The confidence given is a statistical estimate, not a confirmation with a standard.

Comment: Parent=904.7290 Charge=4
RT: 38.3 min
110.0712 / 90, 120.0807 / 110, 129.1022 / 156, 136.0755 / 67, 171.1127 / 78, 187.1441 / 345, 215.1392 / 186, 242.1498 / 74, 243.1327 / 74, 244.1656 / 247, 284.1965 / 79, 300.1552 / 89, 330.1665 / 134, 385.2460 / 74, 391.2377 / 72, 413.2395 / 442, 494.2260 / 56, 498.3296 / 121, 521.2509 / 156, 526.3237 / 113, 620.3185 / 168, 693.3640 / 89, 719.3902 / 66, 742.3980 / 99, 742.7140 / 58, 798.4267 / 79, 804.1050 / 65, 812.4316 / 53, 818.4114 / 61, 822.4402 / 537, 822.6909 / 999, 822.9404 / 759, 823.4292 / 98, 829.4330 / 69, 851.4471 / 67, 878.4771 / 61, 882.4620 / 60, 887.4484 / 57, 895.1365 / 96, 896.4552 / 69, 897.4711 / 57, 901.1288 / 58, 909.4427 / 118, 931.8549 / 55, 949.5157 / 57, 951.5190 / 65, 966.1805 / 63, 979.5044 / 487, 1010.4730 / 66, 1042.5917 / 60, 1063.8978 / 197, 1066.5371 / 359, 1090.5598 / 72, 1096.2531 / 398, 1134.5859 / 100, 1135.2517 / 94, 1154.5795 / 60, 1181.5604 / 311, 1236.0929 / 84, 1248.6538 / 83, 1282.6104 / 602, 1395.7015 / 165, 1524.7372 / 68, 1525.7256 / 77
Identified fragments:
244.1656 → y_2+
391.2377 → y_3+
878.4771 → y_8+
949.5157 → y_9+
1248.6538 → y_12+
693.3640 → y_13++
897.4711 → y_17++
1063.8978 → y_29+++
1096.2531 → y_30+++
822.4402 → y_30++++
1134.5859 → y_31+++
215.1392 → b_2+
330.1665 → b_3+
129.1022 → y_1-H2O+
187.1441 → a_2+
300.1552 → int. GEL
385.2460 → int. LIAS
494.2260 → int. PPSPD
110.0712 → imm. H
120.0807 → imm. F
822.6909 → y_30++++ isotope
822.9404 → y_30++++ 2nd isotope
Candidates, best first:
1. TLDPPSPDVRMHLLHLIASHHGELAFGSPVFPK	90%
Calculated mass: 3614.8820 Da; Share of listed intensity explained: 48%; Bonds covered: 10 of 32; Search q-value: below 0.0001; Protein: Metal dependent phosphohydrolase (Amuc_0847, B2UQE5); Position in protein: 258-290; Species: Akkermansia muciniphila; Neutral mass: 3614.887 Da; Residues the ladder does not order: T1-L2, P5-L16, I17-H20, G22-L24, F26-V30, P32-K33
Probable co-eluting peptide: IGIEITDSPYVVTNMR [z=2] - b_2+ 171.1127, b_3+ 284.1965, b_4+ 413.2395, y_4+ 521.2509, b_5+ 526.3237, y_5+ 620.3185, y_6+ 719.3902, b_7+ 742.3980, b_8+ 829.4330, y_8+ 979.5044, y_9+ 1066.5371, y_10+ 1181.5604, y_11+ 1282.6104, y_12+ 1395.7015, y_13+ 1524.7372

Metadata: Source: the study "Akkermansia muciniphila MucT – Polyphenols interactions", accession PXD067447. The sample under study is from Akkermansia muciniphila ATCC BAA-835. Sample details: strain: MucT (ATCC BAA-835); material: cells; medium: basal medium; treatment: vehicle control; time: 21 h. Protease used: trypsin. Which instrument and fragmentation? Orbitrap Exploris 480 and HCD.